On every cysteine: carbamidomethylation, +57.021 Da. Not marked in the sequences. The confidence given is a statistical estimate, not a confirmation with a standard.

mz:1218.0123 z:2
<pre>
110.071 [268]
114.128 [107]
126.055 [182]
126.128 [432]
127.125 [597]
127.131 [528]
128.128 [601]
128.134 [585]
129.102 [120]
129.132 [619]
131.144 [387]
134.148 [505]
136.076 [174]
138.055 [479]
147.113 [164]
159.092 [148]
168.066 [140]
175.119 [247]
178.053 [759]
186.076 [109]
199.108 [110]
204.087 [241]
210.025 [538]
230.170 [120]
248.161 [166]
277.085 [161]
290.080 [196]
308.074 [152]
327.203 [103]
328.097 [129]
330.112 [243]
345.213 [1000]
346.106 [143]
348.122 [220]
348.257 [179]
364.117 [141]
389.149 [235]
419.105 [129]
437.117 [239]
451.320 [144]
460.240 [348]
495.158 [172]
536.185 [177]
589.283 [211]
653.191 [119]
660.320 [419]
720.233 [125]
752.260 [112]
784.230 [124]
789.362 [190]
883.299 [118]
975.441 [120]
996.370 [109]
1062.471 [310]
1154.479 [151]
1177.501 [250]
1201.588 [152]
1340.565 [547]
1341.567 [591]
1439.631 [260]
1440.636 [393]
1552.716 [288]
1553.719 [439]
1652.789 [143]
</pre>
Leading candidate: MSEM[Oxidation]CEVLVYDSWEAEDPTK
Conf.: 55%
Lower-ranked matches: M[Oxidation]SEMCEVLVYDSWEAEDPTK (45%)
Species: Mus musculus
Observed mass: 2434.010 Da
Labelled peaks (top candidate):
  129.102 y1-H2O
  136.076 immonium Y
  147.113 y1
  159.092 immonium W
  248.161 y2
  327.203 y3-H2O
  330.112 b3-H2O
  345.213 y3
  346.106 internal-SEM[Oxidation]-H2O
  348.122 b3
  364.117 internal-SEM[Oxidation]
  389.149 internal-CEV
  419.105 internal-EM[Oxidation]C-H2O
  437.117 internal-EM[Oxidation]C
  460.240 y4
  495.158 b4
  536.185 internal-M[Oxidation]CEV
  589.283 y5
  660.320 y6
  720.233 b6-CH4SO
  784.230 b6
  789.362 y7
  883.299 b7
  975.441 y8
  1062.471 y9
  1177.501 y10
  1340.565 y11
  1341.567 y11 iso1
  1439.631 y12
  1440.636 y12 iso1
  1552.716 y13
  1553.719 y13 iso1

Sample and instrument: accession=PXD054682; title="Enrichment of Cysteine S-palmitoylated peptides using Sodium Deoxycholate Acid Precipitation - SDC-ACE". Organisms in this study: Acyrthosiphon pisum and Mus musculus. The study introduces SDC-ACE, an enrichment method for S-palmitoylated peptides based on their co-precipitation with sodium deoxycholate under acidic conditions. It is applied to mouse brain, to six mouse tissues compared by TMTpro labelling, and to brains of diabetic db/db mice versus wild type. Sample conditions: material: tissue membrane protein fraction (pooled TMT mix of six tissues); tmt channels: kidney, heart, brain, liver, brown adipose tissue, white adipose tissue (2 replicates each), tissue mixture; extract: SDC-ACE enriched de-palmitoylated peptides; method: TMTpro labelling, high pH RP fractionation, Orbitrap Exploris 480, HCD; fraction: high pH fraction 03. Digestion was done with trypsin. Ions fragmented via HCD.